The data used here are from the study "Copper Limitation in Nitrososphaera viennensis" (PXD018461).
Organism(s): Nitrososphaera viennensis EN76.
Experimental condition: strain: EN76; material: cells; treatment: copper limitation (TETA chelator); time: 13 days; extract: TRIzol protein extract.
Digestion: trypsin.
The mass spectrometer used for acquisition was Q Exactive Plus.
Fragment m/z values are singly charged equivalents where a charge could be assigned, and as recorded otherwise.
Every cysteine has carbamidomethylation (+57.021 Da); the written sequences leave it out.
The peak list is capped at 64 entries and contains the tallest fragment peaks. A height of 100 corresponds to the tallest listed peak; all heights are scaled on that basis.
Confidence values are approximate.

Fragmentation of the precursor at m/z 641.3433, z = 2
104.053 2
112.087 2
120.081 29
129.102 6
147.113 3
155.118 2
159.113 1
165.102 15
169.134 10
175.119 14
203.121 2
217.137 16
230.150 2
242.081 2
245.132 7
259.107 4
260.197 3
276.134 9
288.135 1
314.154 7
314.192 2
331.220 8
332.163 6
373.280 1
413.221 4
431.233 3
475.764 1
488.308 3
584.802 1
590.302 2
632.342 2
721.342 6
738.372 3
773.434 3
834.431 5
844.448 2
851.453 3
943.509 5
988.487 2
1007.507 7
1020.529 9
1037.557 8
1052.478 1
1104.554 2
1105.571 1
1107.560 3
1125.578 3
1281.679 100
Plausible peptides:
1) LMSVIMFERR | secure
Calculated monoisotopic mass: 1280.6733 Da; Precursor mass error: -1.0 ppm; Explained intensity: 73%; Bond coverage: 7 of 9; Order not shown by the fragments: M6-E8
Annotated peaks:
- 104.053: M immonium
- 112.087: R-NH3 immonium
- 120.081: F immonium
- 175.119: y1
- 217.137: a2
- 245.132: b2
- 314.154: b3-H2O
- 314.192: y2-NH3
- 331.220: y2
- 332.163: b3
- 413.221: b4-H2O
- 431.233: b4
- 475.764: y7(2+)
- 584.802: y9(2+)
- 590.302: y4-NH3
- 632.342: prec-H2O(2+)
- 721.342: y5-NH3
- 738.372: y5
- 834.431: y6-NH3
- 851.453: y6
- 1020.529: y8-NH3
- 1037.557: y8
- 1107.560: b9
- 1281.679: prec